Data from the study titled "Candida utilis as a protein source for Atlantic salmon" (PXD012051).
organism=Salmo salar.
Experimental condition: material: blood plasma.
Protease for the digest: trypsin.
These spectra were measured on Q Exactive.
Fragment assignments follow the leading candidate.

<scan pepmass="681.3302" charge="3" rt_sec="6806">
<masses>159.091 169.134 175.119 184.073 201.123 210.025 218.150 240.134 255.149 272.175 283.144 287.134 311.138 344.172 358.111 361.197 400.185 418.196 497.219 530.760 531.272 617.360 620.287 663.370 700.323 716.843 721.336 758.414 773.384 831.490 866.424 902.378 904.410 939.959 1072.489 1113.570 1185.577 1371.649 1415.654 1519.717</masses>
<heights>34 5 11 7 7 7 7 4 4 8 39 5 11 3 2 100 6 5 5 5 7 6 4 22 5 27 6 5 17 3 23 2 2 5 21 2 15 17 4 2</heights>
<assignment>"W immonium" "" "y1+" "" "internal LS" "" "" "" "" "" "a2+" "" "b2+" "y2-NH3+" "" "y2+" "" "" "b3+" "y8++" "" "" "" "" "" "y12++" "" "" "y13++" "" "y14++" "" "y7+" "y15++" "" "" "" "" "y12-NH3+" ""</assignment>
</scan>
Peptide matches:
#1 YFWIGLSDRELEGDWR: 0.99
Modifications: none | Elemental formula: C95H132N24O27 | Theoretical neutral mass: 2040.9694 Da | Cleavages seen: 8 of 15 | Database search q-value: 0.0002 | Observed mass: 2040.969 Da | Cleavage: one end was not made by the enzyme